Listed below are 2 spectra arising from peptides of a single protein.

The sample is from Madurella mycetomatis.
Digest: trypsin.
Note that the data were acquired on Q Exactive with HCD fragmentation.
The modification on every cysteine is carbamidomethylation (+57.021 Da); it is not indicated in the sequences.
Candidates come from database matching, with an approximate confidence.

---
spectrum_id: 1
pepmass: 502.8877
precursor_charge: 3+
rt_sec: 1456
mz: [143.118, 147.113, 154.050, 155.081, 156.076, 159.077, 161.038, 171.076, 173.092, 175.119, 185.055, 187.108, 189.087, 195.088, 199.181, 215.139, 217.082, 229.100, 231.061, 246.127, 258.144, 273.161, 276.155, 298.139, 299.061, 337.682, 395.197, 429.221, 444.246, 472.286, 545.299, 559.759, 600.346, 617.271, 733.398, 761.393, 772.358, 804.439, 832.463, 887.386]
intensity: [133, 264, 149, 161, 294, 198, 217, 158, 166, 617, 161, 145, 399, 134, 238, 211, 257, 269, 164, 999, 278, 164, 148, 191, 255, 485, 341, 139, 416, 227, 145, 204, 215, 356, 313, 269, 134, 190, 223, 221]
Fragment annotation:
y1 +R	175.119
y4++ +VRD	273.161
y5++ +E	337.682
y6++ +D	395.197
y9++ +DVD	559.759
y10++ +D	617.271
y3-NH3	429.221
y6-NH3	772.358
y7-NH3	887.386
a2	246.127
Peptide matches:
  CLDDVDDEVRDR	99%

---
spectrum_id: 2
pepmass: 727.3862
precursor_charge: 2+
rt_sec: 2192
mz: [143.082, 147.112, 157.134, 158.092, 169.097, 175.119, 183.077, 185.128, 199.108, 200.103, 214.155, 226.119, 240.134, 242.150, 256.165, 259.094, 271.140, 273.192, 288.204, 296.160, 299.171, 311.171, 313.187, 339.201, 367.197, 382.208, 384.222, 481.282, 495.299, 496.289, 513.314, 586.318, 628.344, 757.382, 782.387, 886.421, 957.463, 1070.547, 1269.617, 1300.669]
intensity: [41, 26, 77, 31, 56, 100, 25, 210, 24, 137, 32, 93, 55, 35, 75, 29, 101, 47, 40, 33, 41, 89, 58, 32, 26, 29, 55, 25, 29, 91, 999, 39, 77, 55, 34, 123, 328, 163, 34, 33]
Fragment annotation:
y1 +R	175.119
y2 +L	288.204
y4 +PQ	513.314
y5 +D	628.344
y6 +E	757.382
y7 +E	886.421
y8 +A	957.463
y9 +L	1070.547
b2 +LA	185.128
b3 +A	256.165
b4 +Q	384.222
y1-NH3	158.092
y4-NH3	496.289
b4-NH3	367.197
a2	157.134
int. AA	143.082
int. AQ	200.103
int. QL-CO	214.155
int. PQ	226.119
int. QL	242.150
int. EE	259.094
int. AAQ	271.140
int. AQL	313.187
int. PQL	339.201
Peptide matches:
  LAAQLAEEDPQLR	99%

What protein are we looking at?
Coatomer subunit gamma (MMYC01_200801, A0A175WG01).

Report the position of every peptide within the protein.
LAAQLAEEDPQLR (253-265), CLDDVDDEVRDR (535-546).

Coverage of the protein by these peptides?
25 of 917 amino acid residues (3%).